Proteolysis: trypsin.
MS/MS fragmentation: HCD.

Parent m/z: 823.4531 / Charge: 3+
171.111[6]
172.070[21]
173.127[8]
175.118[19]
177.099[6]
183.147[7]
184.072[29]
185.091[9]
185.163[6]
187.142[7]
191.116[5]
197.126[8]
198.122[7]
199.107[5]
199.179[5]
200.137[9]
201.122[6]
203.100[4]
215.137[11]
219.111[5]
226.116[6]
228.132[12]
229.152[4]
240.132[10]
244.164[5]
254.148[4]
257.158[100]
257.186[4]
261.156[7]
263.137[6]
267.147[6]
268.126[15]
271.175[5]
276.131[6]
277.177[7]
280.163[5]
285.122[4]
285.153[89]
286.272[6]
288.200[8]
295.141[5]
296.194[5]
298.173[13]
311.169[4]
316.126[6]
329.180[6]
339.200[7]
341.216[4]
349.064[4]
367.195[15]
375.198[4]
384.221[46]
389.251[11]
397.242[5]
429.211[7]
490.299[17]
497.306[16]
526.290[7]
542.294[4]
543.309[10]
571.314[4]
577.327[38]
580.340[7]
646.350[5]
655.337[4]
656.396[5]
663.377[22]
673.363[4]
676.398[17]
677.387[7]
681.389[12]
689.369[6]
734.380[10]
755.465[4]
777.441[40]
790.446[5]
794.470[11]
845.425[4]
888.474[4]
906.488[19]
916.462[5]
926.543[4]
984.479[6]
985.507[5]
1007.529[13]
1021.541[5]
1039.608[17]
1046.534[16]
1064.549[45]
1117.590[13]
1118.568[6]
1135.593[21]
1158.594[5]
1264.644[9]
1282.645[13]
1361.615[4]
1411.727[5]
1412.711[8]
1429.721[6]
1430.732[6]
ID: [Carbamidomethyl]-NLVLTTLNLFFAGTETVSTTLR
Estimated probability: 0.90
Mods: carbamidomethylation on the N-terminus
Molecular formula: C111H182N28O35
Monoisotopic mass: 2467.3322 Da
Mass error: +2.1 ppm
Cleavages seen: 17 of 21
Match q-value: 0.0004
Observed mass: 2467.337 Da
Residues the ladder does not order: T5-L9
Ions assigned: 175.118 y1 | 288.200 y2 | 389.251 y3 | 490.299 y4 | 577.327 y5 | 676.398 y6 | 777.441 y7 | 906.488 y8 | 1007.529 y9 | 1064.549 y10 | 1135.593 y11 | 1282.645 y12 | 1429.721 y13 | 172.070 b1 | 285.153 b2 | 384.221 b3 | 497.306 b4 | 1039.608 b9 | 271.175 y2-NH3 | 280.163 y5-H2O++ | 888.474 y8-H2O | 1046.534 y10-H2O | 1117.590 y11-H2O | 1118.568 y11-NH3 | 1264.644 y12-H2O | 1411.727 y13-H2O | 1412.711 y13-NH3 | 267.147 b2-H2O | 268.126 b2-NH3 | 367.195 b3-NH3 | 580.340 b5-H2O | 681.389 b6-H2O | 794.470 b7-H2O | 257.158 a2 | 173.127 internal TV-CO | 185.091 internal TT-H2O | 187.142 internal LT-CO | 191.116 internal FA-CO | 197.126 internal LT-H2O | 200.137 internal LN-CO | 201.122 internal TV | 203.100 internal TT | 215.137 internal LT | 219.111 internal FA | 228.132 internal LN | 261.156 internal LF | 276.131 internal FAG | 295.141 internal FF | 311.169 internal TLN-H2O | 329.180 internal TLN | 341.216 internal LNL | 375.198 internal NLF | 1430.732 y13 isotope